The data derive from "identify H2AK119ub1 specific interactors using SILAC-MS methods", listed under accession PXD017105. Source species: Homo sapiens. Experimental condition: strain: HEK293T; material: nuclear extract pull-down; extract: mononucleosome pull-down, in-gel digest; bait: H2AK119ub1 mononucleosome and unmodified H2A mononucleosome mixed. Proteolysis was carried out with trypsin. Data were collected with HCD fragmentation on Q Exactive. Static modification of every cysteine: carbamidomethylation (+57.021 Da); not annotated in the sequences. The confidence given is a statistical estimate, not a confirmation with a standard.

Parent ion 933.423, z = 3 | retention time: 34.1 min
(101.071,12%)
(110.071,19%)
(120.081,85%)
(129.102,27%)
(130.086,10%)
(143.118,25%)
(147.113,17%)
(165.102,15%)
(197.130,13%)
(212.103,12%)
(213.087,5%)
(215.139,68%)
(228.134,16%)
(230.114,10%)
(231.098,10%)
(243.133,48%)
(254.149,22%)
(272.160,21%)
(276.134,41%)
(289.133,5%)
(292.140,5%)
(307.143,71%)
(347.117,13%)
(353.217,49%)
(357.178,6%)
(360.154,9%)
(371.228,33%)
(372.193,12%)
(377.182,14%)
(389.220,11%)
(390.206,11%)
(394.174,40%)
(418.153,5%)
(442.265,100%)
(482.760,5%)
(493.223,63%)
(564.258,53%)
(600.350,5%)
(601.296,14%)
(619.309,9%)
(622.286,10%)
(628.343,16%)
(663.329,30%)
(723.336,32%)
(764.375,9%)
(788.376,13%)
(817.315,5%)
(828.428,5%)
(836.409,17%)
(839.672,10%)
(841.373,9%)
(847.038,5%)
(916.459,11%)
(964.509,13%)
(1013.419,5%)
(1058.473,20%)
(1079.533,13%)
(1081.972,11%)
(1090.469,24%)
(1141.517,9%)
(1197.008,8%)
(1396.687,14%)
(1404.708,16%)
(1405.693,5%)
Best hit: ELFQTPGHTEESM[+15.9949]TDDKITEVSCK
P(correct): 90%
Mods: oxidation on M13
Formula: C116H184N30O46S2
Bond coverage: 11 of 23
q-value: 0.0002
Protein match: Proliferation marker protein Ki-67 (MKI67, P46013)
Taxon: Homo sapiens
Observed mass: 2797.247 Da
Fragment matches: {"101.071": "imm Q", "110.071": "imm H", "120.081": "imm F", "129.102": "y_1-H2O", "130.086": "y_1-NH3", "147.113": "y_1", "212.103": "int(QT-H2O)", "213.087": "int(TE-H2O)", "215.139": "a_2", "230.114": "int(QT)", "231.098": "int(TE)", "243.133": "b_2", "276.134": "int(FQ)", "289.133": "y_2-H2O", "292.140": "int(PGH)", "307.143": "y_2", "372.193": "b_3-H2O", "377.182": "int(FQT)", "389.220": "int(LFQ)", "390.206": "b_3", "394.174": "y_3", "482.760": "y_8++", "601.296": "b_5-H2O", "619.309": "b_5", "622.286": "y_5", "723.336": "y_6", "836.409": "y_7", "964.509": "y_8", "1058.473": "y_19-CH4SO++", "1079.533": "y_9", "1081.972": "y_19-NH3++", "1090.469": "y_19++"}